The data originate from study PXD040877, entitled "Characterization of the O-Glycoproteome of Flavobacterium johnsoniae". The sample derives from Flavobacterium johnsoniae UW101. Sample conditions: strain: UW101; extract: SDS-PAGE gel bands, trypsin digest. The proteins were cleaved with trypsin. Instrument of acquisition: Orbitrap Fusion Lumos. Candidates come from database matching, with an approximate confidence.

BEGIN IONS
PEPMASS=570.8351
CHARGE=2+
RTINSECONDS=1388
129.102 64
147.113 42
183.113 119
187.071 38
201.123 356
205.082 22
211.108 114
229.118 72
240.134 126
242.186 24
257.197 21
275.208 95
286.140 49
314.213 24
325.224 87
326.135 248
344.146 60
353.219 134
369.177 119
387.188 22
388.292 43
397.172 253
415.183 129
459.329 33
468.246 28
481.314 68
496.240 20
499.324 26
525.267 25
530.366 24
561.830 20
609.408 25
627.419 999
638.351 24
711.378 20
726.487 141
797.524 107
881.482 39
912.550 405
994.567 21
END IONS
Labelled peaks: 147.113: y1+ | 275.208: y2+ | 388.292: y3+ | 459.329: y4+ | 530.366: y5+ | 627.419: y6+ | 314.213: y6++ | 726.487: y7+ | 797.524: y8+ | 912.550: y9+ | 229.118: b2+ | 344.146: b3+ | 415.183: b4+ | 129.102: y1-H2O+ | 257.197: y2-H2O+ | 211.108: b2-H2O+ | 326.135: b3-H2O+ | 397.172: b4-H2O+ | 496.240: b5-H2O+ | 201.123: a2+ | 387.188: a4+ | 561.830: parent-H2O++ | 187.071: internal DA | 240.134: internal PAA | 242.186: internal IK | 286.140: internal VDA | 353.219: internal PAAI | 481.314: internal PAAIK
Shortlist:
* EVDAVPAAIKK, probability 99%
Modified residues: none | Formula: C51H89N13O16 | Mass error: +0.5 ppm | Share of listed intensity explained: 87% | Backbone bonds with an ion: 9 of 10 | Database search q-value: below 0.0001 | Source protein: Beta-lactamase-inhibitor-like PepSY-like domain-containing protein (Fjoh_0641, A5FM84) | Residues: 40-50 | Protein's organism: Flavobacterium johnsoniae | Observed mass: 1139.656 Da | Order taken from the database: E1-V2